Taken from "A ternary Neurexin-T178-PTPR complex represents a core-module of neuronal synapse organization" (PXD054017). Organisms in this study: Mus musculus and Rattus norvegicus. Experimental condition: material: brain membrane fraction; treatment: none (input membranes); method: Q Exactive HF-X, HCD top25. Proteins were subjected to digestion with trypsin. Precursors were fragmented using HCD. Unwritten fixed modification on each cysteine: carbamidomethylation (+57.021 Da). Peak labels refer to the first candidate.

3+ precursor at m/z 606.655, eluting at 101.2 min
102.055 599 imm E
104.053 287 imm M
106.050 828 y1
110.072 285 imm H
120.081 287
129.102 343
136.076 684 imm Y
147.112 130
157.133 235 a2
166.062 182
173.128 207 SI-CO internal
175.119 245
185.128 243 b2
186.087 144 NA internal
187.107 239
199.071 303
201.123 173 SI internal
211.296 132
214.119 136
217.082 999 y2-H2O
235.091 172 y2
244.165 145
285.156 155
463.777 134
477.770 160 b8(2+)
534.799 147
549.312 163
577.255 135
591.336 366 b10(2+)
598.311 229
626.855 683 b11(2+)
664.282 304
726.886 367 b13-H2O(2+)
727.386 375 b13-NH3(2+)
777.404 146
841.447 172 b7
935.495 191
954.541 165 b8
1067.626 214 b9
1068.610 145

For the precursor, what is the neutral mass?
1816.943 Da = 3 × (m/z − 1.00728).

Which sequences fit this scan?
LAYKVEHLINAMSIES
Match confidence: 0.99